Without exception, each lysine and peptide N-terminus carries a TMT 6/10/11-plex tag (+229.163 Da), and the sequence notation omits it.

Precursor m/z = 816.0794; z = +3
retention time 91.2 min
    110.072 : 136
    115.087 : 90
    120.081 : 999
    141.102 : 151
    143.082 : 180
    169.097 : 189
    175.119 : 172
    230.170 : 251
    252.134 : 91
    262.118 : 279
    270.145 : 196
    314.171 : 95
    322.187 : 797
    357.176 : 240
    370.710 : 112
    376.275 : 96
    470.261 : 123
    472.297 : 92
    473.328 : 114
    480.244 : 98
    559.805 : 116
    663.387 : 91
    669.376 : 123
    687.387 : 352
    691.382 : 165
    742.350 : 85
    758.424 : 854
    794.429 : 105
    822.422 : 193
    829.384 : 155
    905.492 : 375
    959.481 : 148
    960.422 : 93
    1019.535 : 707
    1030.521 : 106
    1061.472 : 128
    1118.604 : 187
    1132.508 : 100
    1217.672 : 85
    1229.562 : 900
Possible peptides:
1. LEGGTAFNVVPATMSASFDFR [0.99]
Calculated mass: 2445.2201 Da
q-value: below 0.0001
From protein: N-acyl-aliphatic-L-amino acid amidohydrolase (ACY1, F6R8T8)
Position in protein: 256-276
Protein's organism: Equus caballus
Measured neutral mass: 2445.216 Da
Order not fixed by the main ion series: L1-E2, G3-T5, A16-D19
Peak identities:
- immonium F, 120.081
- internal PA-28, 141.102
- internal PA, 169.097
- y_1, 175.119
- intact tag, 230.170
- internal PAT-18, 252.134
- internal FN, 262.118
- internal PAT, 270.145
- y_2, 322.187
- b_2, 472.297
- b_5-18, 669.376
- b_5, 687.387
- y_6, 742.350
- b_6, 758.424
- y_7, 829.384
- b_7, 905.492
- y_8, 960.422
- b_8, 1019.535
- y_9, 1061.472
- b_9, 1118.604
- y_10, 1132.508
- b_10, 1217.672
- y_11, 1229.562

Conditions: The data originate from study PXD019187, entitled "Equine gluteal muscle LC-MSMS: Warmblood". The specimen is from Equus caballus. Recorded for this sample: strain: Warmblood; material: gluteus medius muscle; mixed groups: myofibrillar myopathy and control horses in one TMT10 set; extract: RIPA buffer protein extract, tryptic peptides. Cleaved with trypsin. The data come from Q Exactive HF.